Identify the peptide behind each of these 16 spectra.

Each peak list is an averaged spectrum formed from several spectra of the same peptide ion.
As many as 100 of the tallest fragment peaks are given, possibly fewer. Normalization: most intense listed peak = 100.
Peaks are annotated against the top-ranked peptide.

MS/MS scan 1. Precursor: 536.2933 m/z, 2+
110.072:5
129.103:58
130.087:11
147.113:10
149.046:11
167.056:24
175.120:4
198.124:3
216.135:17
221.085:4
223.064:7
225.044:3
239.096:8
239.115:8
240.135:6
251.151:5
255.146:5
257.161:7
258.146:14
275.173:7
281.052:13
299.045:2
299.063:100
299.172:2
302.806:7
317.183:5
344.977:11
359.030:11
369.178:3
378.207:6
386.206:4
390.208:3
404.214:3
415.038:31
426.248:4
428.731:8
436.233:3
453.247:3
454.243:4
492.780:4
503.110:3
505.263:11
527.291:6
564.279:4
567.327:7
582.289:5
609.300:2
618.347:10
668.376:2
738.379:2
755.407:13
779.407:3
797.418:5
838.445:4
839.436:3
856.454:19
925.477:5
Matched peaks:
- y(1) +K, 147.113
- y(2) +Q, 275.173
- y(3) +E, 404.214
- y(4) +T, 505.263
- y(5) +L, 618.347
- y(6) +H, 755.407
- y(6)^2, 378.207
- y(7) +T, 856.454
- y(7)^2, 428.731
- y(8)^2 +K, 492.780
- b(2) +SK, 216.135
- b(3) +T, 317.183
- b(4) +H, 454.243
- b(5) +L, 567.327
- b(6) +T, 668.376
- b(7) +E, 797.418
- b(8) +Q, 925.477
- y(1)-H2O, 129.103
- y(1)-NH3, 130.087
- y(2)-H2O, 257.161
- y(2)-NH3, 258.146
- y(3)-H2O, 386.206
- y(6)-NH3, 738.379
- y(7)-H2O, 838.445
- y(7)-NH3, 839.436
- b(2)-H2O, 198.124
- b(3)-H2O, 299.172
- b(4)-H2O, 436.233
- b(7)-H2O, 779.407
- b(7)-H2O^2, 390.208
- a(4), 426.248
- parent-H2O^2, 527.291
- internal THLT, 453.247
- imm. H, 110.072
Leading candidate: SKTHLTEQK - 99%
Cleavages seen: 8 of 8; Source protein: ATP-dependent RNA helicase RhlB (rhlB, P0A8J8)

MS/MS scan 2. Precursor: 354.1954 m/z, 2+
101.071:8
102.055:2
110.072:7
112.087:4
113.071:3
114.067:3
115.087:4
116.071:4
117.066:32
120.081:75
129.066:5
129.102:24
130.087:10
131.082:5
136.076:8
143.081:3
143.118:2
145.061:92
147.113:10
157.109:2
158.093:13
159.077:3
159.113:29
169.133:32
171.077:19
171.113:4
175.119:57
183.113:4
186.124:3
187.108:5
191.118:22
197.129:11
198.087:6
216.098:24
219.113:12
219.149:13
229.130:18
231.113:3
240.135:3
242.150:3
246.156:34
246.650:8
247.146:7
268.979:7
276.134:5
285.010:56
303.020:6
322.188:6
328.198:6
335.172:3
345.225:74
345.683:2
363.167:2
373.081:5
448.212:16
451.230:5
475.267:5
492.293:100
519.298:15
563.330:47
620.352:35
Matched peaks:
- y(1) +R, 175.119
- y(2) +A, 246.156
- y(3) +V, 345.225
- y(4) +F, 492.293
- y(4)^2, 246.650
- y(5) +A, 563.330
- y(6) +G, 620.352
- b(2) +SG, 145.061
- b(3) +A, 216.098
- b(4) +F, 363.167
- y(1)-H2O, 157.109
- y(1)-NH3, 158.093
- y(2)-NH3, 229.130
- y(3)-NH3, 328.198
- y(4)-NH3, 475.267
- b(3)-H2O, 198.087
- a(2), 117.066
- a(4), 335.172
- parent-NH3^2, 345.683
- internal GA-CO, 101.071
- internal GA, 129.066
- internal VA-CO, 143.118
- internal VA, 171.113
- internal AF-CO, 191.118
- internal AF, 219.113
- internal FV-CO, 219.149
- internal FV, 247.146
- internal GAF, 276.134
- imm. R-NH3, 112.087
- imm. F, 120.081
Leading candidate: SGAFVAR - 99%
Cleavages seen: 6 of 6

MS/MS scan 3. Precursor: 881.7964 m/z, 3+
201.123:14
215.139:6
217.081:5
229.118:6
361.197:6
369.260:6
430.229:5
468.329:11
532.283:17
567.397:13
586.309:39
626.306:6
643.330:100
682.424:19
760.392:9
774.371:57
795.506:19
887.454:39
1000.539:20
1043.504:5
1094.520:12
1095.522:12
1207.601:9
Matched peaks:
- y(2) +WR, 361.197
- y(4) +PQ, 586.309
- y(5) +G, 643.330
- y(6) +M, 774.371
- y(7) +L, 887.454
- y(8) +L, 1000.539
- b(3) +RVL, 369.260
- b(4) +V, 468.329
- b(5) +V, 567.397
- b(6) +D, 682.424
- b(7) +I, 795.506
- y(5)-NH3, 626.306
- internal SL, 201.123
- internal TD, 217.081
- internal DI, 229.118
Leading candidate: RVLVVDIGGGTTDC(cam)SLLLMGPQWR - 90%
Cleavages seen: 11 of 23; Source protein: Uncharacterized chaperone protein YegD (yegD, P36928)

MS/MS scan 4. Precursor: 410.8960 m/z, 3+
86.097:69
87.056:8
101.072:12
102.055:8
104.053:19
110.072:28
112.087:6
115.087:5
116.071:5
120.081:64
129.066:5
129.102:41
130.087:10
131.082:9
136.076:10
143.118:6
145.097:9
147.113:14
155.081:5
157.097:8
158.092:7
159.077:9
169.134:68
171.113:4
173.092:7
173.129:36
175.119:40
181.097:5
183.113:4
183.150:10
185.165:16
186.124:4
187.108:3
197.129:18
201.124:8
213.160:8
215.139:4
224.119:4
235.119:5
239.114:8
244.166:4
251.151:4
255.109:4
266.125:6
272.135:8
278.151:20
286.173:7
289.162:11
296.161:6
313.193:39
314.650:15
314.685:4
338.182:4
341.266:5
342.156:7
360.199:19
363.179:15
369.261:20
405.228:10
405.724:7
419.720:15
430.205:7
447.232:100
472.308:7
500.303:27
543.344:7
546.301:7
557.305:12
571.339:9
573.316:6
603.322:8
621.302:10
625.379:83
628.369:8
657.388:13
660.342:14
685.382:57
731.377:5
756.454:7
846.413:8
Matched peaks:
- y(1) +R, 175.119
- y(2) +N, 289.162
- y(3) +A, 360.199
- y(4) +S, 447.232
- y(4)^2, 224.119
- y(5) +V, 546.301
- y(6) +G, 603.322
- y(7) +G, 660.342
- y(8) +A, 731.377
- b(3) +RLV, 369.261
- b(4) +M, 500.303
- b(5) +A, 571.339
- b(5)^2, 286.173
- b(6)^2 +G, 314.685
- b(7) +G, 685.382
- y(1)-NH3, 158.092
- y(2)-NH3, 272.135
- y(4)-NH3, 430.205
- a(3), 341.266
- a(4), 472.308
- a(5), 543.344
- a(7), 657.388
- imm. L/I, 86.097
- imm. N, 87.056
- imm. M, 104.053
- imm. R-NH3, 112.087
Leading candidate: RLVMAGGVSANR - 99%
Cleavages seen: 9 of 11; Source protein: tRNA N6-adenosine threonylcarbamoyltransferase (tsaD, P05852)

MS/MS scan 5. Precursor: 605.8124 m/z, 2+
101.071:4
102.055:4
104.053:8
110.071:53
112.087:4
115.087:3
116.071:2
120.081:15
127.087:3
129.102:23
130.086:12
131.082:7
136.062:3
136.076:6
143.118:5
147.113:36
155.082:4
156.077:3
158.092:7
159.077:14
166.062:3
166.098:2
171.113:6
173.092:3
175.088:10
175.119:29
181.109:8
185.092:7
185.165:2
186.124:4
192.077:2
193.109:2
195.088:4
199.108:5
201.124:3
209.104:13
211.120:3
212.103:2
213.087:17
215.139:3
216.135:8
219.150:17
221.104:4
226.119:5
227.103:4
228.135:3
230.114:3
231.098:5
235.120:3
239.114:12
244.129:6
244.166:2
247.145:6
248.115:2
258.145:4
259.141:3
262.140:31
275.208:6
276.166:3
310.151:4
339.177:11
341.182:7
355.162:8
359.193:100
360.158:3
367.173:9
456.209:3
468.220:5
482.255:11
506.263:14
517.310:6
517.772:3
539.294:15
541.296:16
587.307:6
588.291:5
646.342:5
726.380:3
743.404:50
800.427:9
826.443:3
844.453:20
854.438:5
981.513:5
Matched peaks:
- y(1) +R, 175.119
- y(2) +T, 276.166
- y(4) +QI, 517.310
- y(6) +PE, 743.404
- y(7) +T, 844.453
- y(8) +H, 981.513
- b(2) +SA, 159.077
- b(3) +A, 230.114
- b(4) +H, 367.173
- b(5) +T, 468.220
- y(1)-NH3, 158.092
- y(2)-NH3, 259.141
- y(6)-NH3, 726.380
- y(7)-H2O, 826.443
- y(8)-H2O^2, 482.255
- y(9)-H2O^2, 517.772
- b(3)-H2O, 212.103
- a(2), 131.082
- a(4), 339.177
- internal AHT, 310.151
- internal PEQ, 355.162
- internal TPEQ, 456.209
- imm. Q, 101.071
- imm. E, 102.055
- imm. H, 110.071
- imm. R-NH3, 112.087
Leading candidate: SAAHTPEQITR - 99%
Cleavages seen: 7 of 10; Source protein: 2-amino-3-ketobutyrate coenzyme A ligase (kbl, P0AB77)

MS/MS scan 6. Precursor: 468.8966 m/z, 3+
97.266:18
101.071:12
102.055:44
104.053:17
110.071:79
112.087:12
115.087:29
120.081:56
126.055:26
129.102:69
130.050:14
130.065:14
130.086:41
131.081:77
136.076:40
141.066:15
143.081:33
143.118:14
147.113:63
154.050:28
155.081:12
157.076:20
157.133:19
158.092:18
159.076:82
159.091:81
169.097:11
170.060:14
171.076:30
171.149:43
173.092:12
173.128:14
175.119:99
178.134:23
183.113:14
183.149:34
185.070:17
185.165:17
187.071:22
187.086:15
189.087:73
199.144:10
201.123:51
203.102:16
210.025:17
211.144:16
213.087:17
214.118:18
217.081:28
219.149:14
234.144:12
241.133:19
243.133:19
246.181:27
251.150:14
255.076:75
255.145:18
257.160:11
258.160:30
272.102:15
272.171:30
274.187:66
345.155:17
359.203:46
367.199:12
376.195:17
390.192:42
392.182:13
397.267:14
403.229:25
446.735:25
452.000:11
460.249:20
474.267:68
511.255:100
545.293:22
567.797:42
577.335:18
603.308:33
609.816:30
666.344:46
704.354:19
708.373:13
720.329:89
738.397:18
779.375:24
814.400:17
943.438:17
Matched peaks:
- y(1) +R, 175.119
- y(2) +V, 274.187
- y(3) +E, 403.229
- y(4) +A, 474.267
- y(5) +E, 603.308
- y(6) +T, 704.354
- b(2) +SA, 159.076
- b(3) +W, 345.155
- y(1)-NH3, 158.092
- y(2)-NH3, 257.160
- y(8)-H2O, 814.400
- y(9)-H2O, 943.438
- b(2)-H2O, 141.066
- a(2), 131.081
- imm. E, 102.055
- imm. R-NH3, 112.087
- imm. W, 159.091
Leading candidate: SAWVEGATEAEVR - 99%
Cleavages seen: 8 of 12; Source protein: Chaperone protein YcdY (ycdY, P75915)

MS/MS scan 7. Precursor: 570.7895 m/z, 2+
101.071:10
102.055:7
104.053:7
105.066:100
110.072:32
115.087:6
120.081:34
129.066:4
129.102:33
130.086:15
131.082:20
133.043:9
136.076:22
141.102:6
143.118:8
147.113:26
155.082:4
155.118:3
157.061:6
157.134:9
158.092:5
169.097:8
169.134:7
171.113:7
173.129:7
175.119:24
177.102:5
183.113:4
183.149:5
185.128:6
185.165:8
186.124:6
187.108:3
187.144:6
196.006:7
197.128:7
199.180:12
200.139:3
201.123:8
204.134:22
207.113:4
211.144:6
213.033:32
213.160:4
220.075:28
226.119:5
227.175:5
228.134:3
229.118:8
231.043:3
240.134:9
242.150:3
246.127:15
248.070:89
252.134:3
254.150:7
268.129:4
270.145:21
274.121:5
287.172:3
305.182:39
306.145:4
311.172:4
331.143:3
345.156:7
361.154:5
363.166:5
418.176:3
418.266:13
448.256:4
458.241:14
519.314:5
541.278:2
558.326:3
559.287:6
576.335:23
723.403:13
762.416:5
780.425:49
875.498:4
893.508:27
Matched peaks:
- y(1) +K, 147.113
- y(2) +G, 204.134
- y(3) +T, 305.182
- y(4) +L, 418.266
- y(5) +T, 519.314
- y(6) +G, 576.335
- y(7) +F, 723.403
- y(8) +G, 780.425
- y(9) +L, 893.508
- b(2) +SC(cam), 248.070
- b(3) +L, 361.154
- b(4) +G, 418.176
- y(1)-H2O, 129.102
- y(1)-NH3, 130.086
- y(2)-H2O, 186.124
- y(2)-NH3, 187.108
- y(3)-H2O, 287.172
- y(6)-H2O, 558.326
- y(8)-H2O, 762.416
- y(9)-H2O, 875.498
- a(2), 220.075
- internal LG-CO, 143.118
- internal LG, 171.113
- internal C(cam)L-CO, 246.127
- internal C(cam)L, 274.121
- internal FGT, 306.145
- internal C(cam)LG, 331.143
- internal GFGT, 363.166
- imm. F, 120.081
- imm. C(cam), 133.043
Leading candidate: SC(cam)LGFGTLTGK - 99%
Cleavages seen: 9 of 10; Source protein: Protein tas (tas, P0A9T4)

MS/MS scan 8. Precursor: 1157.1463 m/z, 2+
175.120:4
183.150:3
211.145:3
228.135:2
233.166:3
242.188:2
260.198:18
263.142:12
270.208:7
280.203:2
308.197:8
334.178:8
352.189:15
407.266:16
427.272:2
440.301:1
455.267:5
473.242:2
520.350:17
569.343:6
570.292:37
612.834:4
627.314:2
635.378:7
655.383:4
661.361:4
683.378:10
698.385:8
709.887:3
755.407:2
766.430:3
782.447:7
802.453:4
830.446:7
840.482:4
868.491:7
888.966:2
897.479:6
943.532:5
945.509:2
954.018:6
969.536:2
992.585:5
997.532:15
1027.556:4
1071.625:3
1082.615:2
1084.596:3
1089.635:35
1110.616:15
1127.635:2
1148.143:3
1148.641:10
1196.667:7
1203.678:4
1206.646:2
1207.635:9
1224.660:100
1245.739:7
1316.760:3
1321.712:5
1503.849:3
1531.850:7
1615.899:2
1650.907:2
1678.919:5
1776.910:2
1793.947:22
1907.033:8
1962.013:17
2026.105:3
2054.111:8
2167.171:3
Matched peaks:
- y(2) +LK, 260.198
- y(3) +F, 407.266
- y(4) +L, 520.350
- y(5) +D, 635.378
- y(6) +F, 782.447
- y(8) +PL, 992.585
- y(9) +P, 1089.635
- y(10) +N, 1203.678
- y(11) +L, 1316.760
- y(14) +GIE, 1615.899
- b(4), 440.301
- b(5) +E, 569.343
- b(6) +E, 698.385
- b(7) +G, 755.407
- b(8) +I, 868.491
- b(9) +E, 997.532
- b(10) +L, 1110.616
- b(11) +N, 1224.660
- b(11)^2, 612.834
- b(12) +P, 1321.712
- b(12)^2, 661.361
- b(13)^2 +P, 709.887
- b(14) +L, 1531.850
- b(14)^2, 766.430
- b(15) +F, 1678.919
- b(16) +D, 1793.947
- b(16)^2, 897.479
- b(17) +L, 1907.033
- b(17)^2, 954.018
- b(18) +F, 2054.111
- b(18)^2, 1027.556
- b(19) +L, 2167.171
- y(2)-H2O, 242.188
- y(9)-H2O, 1071.625
- y(18)-H2O, 2026.105
- b(11)-H2O, 1206.646
- b(11)-NH3, 1207.635
- b(16)-NH3, 1776.910
- b(16)-NH3^2, 888.966
- b(17)-NH3^2, 945.509
- a(9), 969.536
- a(10), 1082.615
- a(11), 1196.667
- a(14), 1503.849
- a(15), 1650.907
- parent-H2O^2, 1148.143
- parent-NH3^2, 1148.641
- internal PL-CO, 183.150
- internal PL, 211.145
- internal LN, 228.135
- internal PPL, 308.197
- internal PPLF, 455.267
- internal PLFD, 473.242
- internal PPLFD, 570.292
- internal PPLFDL, 683.378
Leading candidate: RLGIEEGIELNPPLFDLFLK - 99%
Cleavages seen: 16 of 19; Source protein: Phosphoribosylaminoimidazole-succinocarboxamide synthase (purC, P0A7D7)

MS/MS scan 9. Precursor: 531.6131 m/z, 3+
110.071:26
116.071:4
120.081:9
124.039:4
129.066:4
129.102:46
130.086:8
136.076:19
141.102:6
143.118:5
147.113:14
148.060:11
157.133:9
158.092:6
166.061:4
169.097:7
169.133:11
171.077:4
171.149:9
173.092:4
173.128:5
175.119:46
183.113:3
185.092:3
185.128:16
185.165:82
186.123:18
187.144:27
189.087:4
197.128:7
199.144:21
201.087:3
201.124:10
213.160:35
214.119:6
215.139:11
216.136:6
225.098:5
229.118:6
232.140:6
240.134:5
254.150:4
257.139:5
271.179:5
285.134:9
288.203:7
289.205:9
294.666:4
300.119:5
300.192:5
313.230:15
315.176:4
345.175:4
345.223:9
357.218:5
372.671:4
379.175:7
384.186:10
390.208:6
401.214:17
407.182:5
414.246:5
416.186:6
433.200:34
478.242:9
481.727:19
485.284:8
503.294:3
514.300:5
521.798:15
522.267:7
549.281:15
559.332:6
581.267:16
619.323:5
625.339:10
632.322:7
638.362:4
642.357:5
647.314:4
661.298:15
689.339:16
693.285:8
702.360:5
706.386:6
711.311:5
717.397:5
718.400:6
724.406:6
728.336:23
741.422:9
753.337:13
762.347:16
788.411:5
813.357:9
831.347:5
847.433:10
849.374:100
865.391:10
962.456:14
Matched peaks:
- y(1) +R, 175.119
- y(2) +G, 232.140
- y(3) +M(ox), 379.175
- y(4) +V, 478.242
- y(5) +A, 549.281
- y(7) +GM(ox), 753.337
- b(2) +SK, 216.136
- b(6), 642.357
- b(7) +V, 741.422
- y(1)-NH3, 158.092
- y(3)-CH4SO, 315.176
- y(4)-CH4SO, 414.246
- y(5)-CH4SO, 485.284
- y(6)-CH4SO, 632.322
- y(7)-CH4SO, 689.339
- y(8)-CH4SO, 788.411
- b(7)-NH3, 724.406
Leading candidate: SKQQIGVVGM(ox)AVM(ox)GR - 90%
Cleavages seen: 9 of 14; Source protein: 6-phosphogluconate dehydrogenase, decarboxylating (gnd, P00350)

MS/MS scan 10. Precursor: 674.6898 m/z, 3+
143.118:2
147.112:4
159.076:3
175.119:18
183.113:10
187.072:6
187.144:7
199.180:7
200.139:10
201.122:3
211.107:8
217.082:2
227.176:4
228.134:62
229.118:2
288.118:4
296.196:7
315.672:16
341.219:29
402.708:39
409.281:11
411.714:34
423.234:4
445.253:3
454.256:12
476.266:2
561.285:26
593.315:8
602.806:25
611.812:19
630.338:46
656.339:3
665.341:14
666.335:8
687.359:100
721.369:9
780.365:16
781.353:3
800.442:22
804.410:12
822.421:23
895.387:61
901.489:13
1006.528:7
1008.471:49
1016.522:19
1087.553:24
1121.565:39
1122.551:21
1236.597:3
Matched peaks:
- y(1) +R, 175.119
- y(4) +GIM, 476.266
- y(6) +PG, 630.338
- y(6)^2, 315.672
- y(7) +G, 687.359
- y(8) +L, 800.442
- y(9) +T, 901.489
- y(10) +D, 1016.522
- y(11) +A, 1087.553
- b(5), 593.315
- b(6) +Q, 721.369
- b(7) +T, 822.421
- b(7)^2, 411.714
- b(10) +IAD, 1121.565
- b(10)^2, 561.285
- b(11)^2 +T, 611.812
- b(7)-H2O, 804.410
- b(7)-H2O^2, 402.708
- b(11)-H2O^2, 602.806
- internal AD-CO, 159.076
- internal AD, 187.072
- internal DT, 217.082
- internal GGI, 228.134
- internal ADT, 288.118
- b(10) 13C, 1122.551
Leading candidate: RHGLEQTIADTLGPGGIMR - 99%
Cleavages seen: 11 of 18; Source protein: Alpha-galactosidase (melA, P06720)

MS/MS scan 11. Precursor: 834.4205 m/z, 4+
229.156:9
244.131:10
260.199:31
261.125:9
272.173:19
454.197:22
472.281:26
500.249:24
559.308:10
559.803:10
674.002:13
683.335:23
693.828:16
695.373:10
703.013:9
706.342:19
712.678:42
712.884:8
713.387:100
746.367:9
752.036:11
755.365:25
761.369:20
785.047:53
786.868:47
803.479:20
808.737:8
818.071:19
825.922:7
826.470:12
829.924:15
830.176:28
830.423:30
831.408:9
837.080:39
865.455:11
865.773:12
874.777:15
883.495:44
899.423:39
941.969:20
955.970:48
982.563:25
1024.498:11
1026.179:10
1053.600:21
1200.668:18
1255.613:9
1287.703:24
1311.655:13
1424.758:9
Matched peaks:
- y(2) +LK, 260.199
- y(4) +PD, 472.281
- y(5) +S, 559.308
- y(7) +PG, 713.387
- y(8) +L, 826.470
- y(9) +G, 883.495
- y(10) +V, 982.563
- y(11) +A, 1053.600
- y(12) +F, 1200.668
- y(13) +S, 1287.703
- y(14) +H, 1424.758
- y(14)^2, 712.884
- b(4), 500.249
- b(11)^2, 693.828
- b(12)^2 +W, 786.868
- b(14)^2 +PQ, 899.423
- b(15)^2 +L, 955.970
- b(16)^2 +H, 1024.498
- b(16)^3, 683.335
- b(18)^3 +SF, 761.369
- b(19)^3 +A, 785.047
- b(20)^3 +V, 818.071
- b(21)^3 +G, 837.080
- b(22)^2 +L, 1311.655
- b(22)^3, 874.777
- y(7)-H2O, 695.373
- parent-H2O^4, 829.924
- parent-NH3^4, 830.176
- internal PGSPD, 454.197
- parent-NH3^4 13C, 830.423
Leading candidate: RVEDQERSEAWWPQLHSFAVGLPGSPDLK - 99%
Cleavages seen: 15 of 28; Source protein: Asparagine synthetase B [glutamine-hydrolyzing] (asnB, P22106)

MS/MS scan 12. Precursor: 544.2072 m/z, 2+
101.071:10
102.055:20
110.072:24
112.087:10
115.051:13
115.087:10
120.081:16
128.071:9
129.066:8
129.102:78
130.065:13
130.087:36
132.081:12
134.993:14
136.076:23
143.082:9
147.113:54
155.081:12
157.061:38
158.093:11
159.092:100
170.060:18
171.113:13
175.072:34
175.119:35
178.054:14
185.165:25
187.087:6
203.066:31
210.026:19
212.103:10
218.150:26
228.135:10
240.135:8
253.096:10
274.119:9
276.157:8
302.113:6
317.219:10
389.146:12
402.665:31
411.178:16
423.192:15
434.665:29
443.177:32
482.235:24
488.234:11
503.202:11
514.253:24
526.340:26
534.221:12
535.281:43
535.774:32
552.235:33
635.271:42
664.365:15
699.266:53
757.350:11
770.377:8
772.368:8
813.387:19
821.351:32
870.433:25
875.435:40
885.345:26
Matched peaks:
- y(1) +K, 147.113
- y(2) +E, 276.157
- y(3) +M(ox), 423.192
- y(4) +E, 552.235
- y(5) +M(ox), 699.266
- y(6) +W, 885.345
- y(6)^2, 443.177
- b(2) +SD, 203.066
- b(3) +W, 389.146
- y(1)-H2O, 129.102
- y(1)-NH3, 130.087
- y(4)-CH4SO, 488.234
- y(4)-H2O, 534.221
- y(5)-CH4SO, 635.271
- y(6)-CH4SO, 821.351
- y(6)-CH4SO^2, 411.178
- y(6)-NH3^2, 434.665
- a(2), 175.072
- imm. E, 102.055
- imm. W, 159.092
Leading candidate: SDWM(ox)EM(ox)EK - 99%
Cleavages seen: 6 of 7; Source protein: Peptide chain release factor RF3 (prfC, P0A7I4)

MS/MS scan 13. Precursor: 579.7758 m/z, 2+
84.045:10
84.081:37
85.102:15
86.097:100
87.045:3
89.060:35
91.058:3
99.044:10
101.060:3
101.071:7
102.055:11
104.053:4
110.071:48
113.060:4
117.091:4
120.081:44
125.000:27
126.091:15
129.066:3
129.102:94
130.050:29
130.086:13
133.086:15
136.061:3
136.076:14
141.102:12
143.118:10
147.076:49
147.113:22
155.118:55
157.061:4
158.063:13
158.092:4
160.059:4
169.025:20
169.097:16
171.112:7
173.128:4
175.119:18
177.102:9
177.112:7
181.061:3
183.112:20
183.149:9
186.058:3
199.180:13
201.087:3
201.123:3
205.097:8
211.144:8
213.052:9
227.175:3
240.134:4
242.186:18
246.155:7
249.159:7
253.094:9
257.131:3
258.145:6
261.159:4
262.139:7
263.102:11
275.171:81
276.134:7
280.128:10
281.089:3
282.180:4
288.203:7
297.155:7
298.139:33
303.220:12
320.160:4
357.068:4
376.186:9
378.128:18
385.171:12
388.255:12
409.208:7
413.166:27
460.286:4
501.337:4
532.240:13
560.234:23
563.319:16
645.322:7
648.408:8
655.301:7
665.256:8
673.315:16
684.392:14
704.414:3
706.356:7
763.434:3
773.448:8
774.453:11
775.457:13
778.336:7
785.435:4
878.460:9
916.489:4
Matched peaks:
- y(1) +Q, 147.076
- y(2) +K, 275.171
- y(3) +I, 388.255
- y(4) +L, 501.337
- y(5) +F, 648.408
- y(6) +D, 763.434
- y(7) +D, 878.460
- b(2) +S(ph)L, 281.089
- y(1)-H2O, 129.066
- y(1)-NH3, 130.050
- y(2)-NH3, 258.145
- b(2)-H3PO4, 183.112
- b(3)-H3PO4, 298.139
- b(4)-H3PO4, 413.166
- b(5)-H3PO4, 560.234
- b(6)-H3PO4, 673.315
- a(2), 253.094
- internal DFL, 376.186
- internal DDF, 378.128
- imm. Q-NH3, 84.045
- imm. K-NH3, 84.081
- imm. L/I, 86.097
- imm. Q, 101.071
- imm. F, 120.081
Leading candidate: S(ph)LDDFLIKQ - 99%
Cleavages seen: 7 of 8; Source protein: DNA-binding protein H-NS (hns, P0ACF8)

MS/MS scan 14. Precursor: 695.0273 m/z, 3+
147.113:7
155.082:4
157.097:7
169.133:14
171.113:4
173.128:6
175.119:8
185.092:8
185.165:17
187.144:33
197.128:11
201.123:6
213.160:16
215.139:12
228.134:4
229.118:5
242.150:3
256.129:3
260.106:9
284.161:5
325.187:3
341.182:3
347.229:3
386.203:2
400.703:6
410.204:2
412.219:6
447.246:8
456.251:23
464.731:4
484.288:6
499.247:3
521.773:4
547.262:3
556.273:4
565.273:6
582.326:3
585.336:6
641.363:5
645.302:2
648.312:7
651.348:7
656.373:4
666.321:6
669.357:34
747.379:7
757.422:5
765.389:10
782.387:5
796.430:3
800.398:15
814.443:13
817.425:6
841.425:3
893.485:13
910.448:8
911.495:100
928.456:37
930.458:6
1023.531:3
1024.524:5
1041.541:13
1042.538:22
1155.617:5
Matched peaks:
- y(1) +K, 147.113
- y(3) +TV, 347.229
- y(4) +H, 484.288
- y(5) +T, 585.336
- y(6) +A, 656.373
- y(7) +T, 757.422
- y(8) +G, 814.443
- y(9) +P, 911.495
- y(9)^2, 456.251
- y(10) +M, 1042.538
- y(10)^2, 521.773
- y(11) +I, 1155.617
- b(2) +SP, 185.092
- b(3) +V, 284.161
- b(4) +G, 341.182
- b(5) +A, 412.219
- b(6) +S, 499.247
- b(7) +G, 556.273
- b(8) +L, 669.357
- b(9) +M, 800.398
- b(10) +Q, 928.456
- b(11) +I, 1041.541
- y(8)-H2O, 796.430
- y(9)-H2O, 893.485
- y(9)-H2O^2, 447.246
- b(8)-H2O, 651.348
- b(9)-H2O, 782.387
- b(10)-H2O, 910.448
- b(11)-H2O, 1023.531
- a(2), 157.097
- a(8), 641.363
- internal PG, 155.082
- internal PV-CO, 169.133
- internal GL, 171.113
- internal TV-CO, 173.128
- internal PV, 197.128
- internal TV, 201.123
- internal VGA, 228.134
- internal QI, 242.150
- internal PGT, 256.129
- internal MQ, 260.106
- internal PVGA, 325.187
- internal PGTATH, 565.273
Leading candidate: SPVGASGLMQIMPGTATHTVK - 95%
Cleavages seen: 18 of 20; Source protein: Soluble lytic murein transglycosylase (slt, P0AGC3)

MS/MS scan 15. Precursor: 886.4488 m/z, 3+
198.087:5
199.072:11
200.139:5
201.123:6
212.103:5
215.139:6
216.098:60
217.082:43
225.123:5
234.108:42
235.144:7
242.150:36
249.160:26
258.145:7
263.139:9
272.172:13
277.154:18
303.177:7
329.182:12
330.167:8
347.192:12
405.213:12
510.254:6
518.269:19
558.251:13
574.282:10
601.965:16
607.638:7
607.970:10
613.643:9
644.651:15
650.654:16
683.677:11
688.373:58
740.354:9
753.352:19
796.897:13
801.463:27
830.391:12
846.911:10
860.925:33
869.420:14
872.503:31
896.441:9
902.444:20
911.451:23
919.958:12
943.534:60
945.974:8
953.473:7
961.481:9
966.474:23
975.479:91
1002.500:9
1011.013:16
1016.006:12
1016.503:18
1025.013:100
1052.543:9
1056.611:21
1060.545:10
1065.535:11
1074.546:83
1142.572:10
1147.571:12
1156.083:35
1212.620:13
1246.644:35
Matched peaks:
- y(2) +QS, 234.108
- y(3) +L, 347.192
- y(4) +Y, 510.254
- b(3) +SGI, 258.145
- b(7), 558.251
- b(15)^2, 740.354
- b(16)^2 +L, 796.897
- b(17)^2 +Q, 860.925
- b(18)^2 +T, 911.451
- b(19)^2 +Q, 975.479
- b(20)^2 +V, 1025.013
- b(21)^2 +V, 1074.546
- b(22)^2 +Y, 1156.083
- b(23)^2 +L, 1212.620
- y(2)-H2O, 216.098
- y(2)-NH3, 217.082
- y(3)-H2O, 329.182
- y(3)-NH3, 330.167
- b(18)-H2O^2, 902.444
- b(19)-H2O^2, 966.474
- b(20)-H2O^2, 1016.006
- b(20)-NH3^2, 1016.503
- b(22)-NH3^2, 1147.571
- internal VY-CO, 235.144
- internal LQ, 242.150
- internal YL-CO, 249.160
- internal VY, 263.139
- internal YL, 277.154
- internal YLQ, 405.213
Leading candidate: SGIGGADGKHGLHEYLQTQVVYLQS - 90%
Cleavages seen: 11 of 24; Source protein: Lactaldehyde dehydrogenase (aldA, P25553)

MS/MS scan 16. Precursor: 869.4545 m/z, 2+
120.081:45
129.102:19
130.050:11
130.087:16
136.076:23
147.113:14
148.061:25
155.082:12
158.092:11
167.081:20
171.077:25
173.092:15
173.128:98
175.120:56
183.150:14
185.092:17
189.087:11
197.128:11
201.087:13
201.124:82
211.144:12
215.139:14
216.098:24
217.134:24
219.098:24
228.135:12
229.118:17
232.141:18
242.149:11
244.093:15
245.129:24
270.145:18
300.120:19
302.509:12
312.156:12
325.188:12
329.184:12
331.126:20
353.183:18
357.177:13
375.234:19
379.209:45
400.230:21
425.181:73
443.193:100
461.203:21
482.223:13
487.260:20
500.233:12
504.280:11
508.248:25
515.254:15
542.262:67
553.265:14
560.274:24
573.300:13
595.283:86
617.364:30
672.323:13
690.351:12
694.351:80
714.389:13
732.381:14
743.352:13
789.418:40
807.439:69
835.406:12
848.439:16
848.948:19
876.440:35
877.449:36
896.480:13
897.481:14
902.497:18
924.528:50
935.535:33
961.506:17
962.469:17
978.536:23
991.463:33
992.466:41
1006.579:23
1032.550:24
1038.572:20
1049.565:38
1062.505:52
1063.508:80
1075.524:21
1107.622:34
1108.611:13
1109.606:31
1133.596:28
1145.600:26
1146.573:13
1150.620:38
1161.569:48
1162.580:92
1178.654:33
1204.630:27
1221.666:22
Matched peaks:
- y(1) +R, 175.120
- y(2) +G, 232.141
- y(3) +F, 379.209
- y(4) +E, 508.248
- y(5) +S, 595.283
- y(6) +V, 694.351
- y(7) +I, 807.439
- y(8) +K, 935.535
- y(9) +A, 1006.579
- y(10) +T, 1107.622
- y(11) +A, 1178.654
- b(1) +(ac)-S, 130.050
- y(1)-NH3, 158.092
- y(7)-H2O, 789.418
- b(3)-H2O, 312.156
- a(2), 215.139
- imm. F, 120.081
- y(10) 13C, 1108.611
Leading candidate: (ac)-SLSTEATAKIVSEFGR - 99%
Cleavages seen: 12 of 15; Source protein: Small ribosomal subunit protein uS15 (rpsO, P0ADZ4)

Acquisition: The sample comes from Escherichia coli. Fragmentation was done with HCD.